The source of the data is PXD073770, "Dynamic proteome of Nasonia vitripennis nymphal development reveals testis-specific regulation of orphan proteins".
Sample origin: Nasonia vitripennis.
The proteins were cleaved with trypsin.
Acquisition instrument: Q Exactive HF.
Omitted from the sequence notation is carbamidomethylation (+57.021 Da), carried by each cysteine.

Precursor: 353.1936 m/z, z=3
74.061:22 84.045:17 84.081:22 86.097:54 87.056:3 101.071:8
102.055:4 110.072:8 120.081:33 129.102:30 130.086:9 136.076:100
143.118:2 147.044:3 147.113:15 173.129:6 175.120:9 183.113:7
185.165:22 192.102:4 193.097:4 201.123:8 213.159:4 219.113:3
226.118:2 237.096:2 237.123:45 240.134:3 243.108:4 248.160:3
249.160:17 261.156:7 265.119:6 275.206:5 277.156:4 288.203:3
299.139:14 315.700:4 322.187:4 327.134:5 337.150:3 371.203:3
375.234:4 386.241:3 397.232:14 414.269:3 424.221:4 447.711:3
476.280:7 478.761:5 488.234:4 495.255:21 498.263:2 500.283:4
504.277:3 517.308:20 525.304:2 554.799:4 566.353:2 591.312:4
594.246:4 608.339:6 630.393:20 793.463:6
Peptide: TYYLNQKK
How sure: very high, 99%
Mods: none
Chemical formula: C49H76N12O14
Monoisotopic mass: 1056.5604 Da
Error: -1.3 ppm
Explained intensity: 68%
Cleavages seen: 6 of 7
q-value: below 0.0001
Protein match: Heat shock protein 83 (100114164, A0A7M7G1R4)
Position in protein: 677-684
Measured neutral mass: 1056.559 Da
Matched peaks: 74.061: y1^2; 84.045: imm Q-NH3; 84.081: imm K-NH3; 86.097: imm L/I; 87.056: imm N; 101.071: imm Q; 129.102: y1-H2O; 130.086: y1-NH3; 136.076: imm Y; 147.113: y1; 237.123: a2; 243.108: internal NQ; 249.160: internal YL-CO; 265.119: b2; 275.206: y2; 277.156: internal YL; 299.139: internal YY-CO; 315.700: y5^2; 327.134: internal YY; 371.203: internal NQK; 386.241: y3-NH3; 397.232: y6^2; 478.761: y7^2; 500.283: y4-NH3; 517.308: y4; 630.393: y5; 793.463: y6